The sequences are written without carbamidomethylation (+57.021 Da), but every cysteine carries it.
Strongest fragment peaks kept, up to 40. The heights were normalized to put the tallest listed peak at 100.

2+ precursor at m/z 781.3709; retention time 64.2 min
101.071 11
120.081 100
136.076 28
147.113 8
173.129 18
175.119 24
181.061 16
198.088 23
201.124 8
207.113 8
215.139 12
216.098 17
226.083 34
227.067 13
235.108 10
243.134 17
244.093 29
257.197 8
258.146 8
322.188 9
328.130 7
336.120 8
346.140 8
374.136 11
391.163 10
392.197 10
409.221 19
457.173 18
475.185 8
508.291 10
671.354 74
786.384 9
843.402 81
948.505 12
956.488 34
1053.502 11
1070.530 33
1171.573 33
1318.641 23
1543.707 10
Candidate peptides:
1) QDFTNLGDYVSFR - firm
PTMs: none
Formula: C70H100N18O23
Theoretical neutral mass: 1560.7209 Da
Explained intensity: 79%
Bonds covered: 11 of 12
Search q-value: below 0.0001
Protein: Histidine kinase/HSP90-like ATPase domain-containing protein (HMPREF9195_01938, A0AA87TG24)
Protein positions: 118-130
Precursor neutral mass: 1560.727 Da
Residues whose order the peaks leave open: Q1-D2
Assignments:
101.071 11 a1
120.081 100 F immonium
136.076 28 Y immonium
147.113 8 ?
173.129 18 ?
175.119 24 y1
181.061 16 ?
198.088 23 ?
201.124 8 ?
207.113 8 SF-CO internal
215.139 12 ?
216.098 17 a2
226.083 34 b2-H2O
227.067 13 b2-NH3
235.108 10 SF internal
243.134 17 ?
244.093 29 b2
257.197 8 ?
258.146 8 ?
322.188 9 y2
328.130 7 ?
336.120 8 GDY internal
346.140 8 ?
374.136 11 b3-NH3
391.163 10 b3
392.197 10 y3-NH3
409.221 19 y3
457.173 18 ?
475.185 8 b4-NH3
508.291 10 y4
671.354 74 y5
786.384 9 y6
843.402 81 y7
948.505 12 ?
956.488 34 y8
1053.502 11 y9-NH3
1070.530 33 y9
1171.573 33 y10
1318.641 23 y11
1543.707 10 ?

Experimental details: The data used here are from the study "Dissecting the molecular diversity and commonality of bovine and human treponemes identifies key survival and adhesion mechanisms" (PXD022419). Sample conditions: material: cell pellet. enzyme=trypsin. The mass spectrometer used for acquisition was Q Exactive.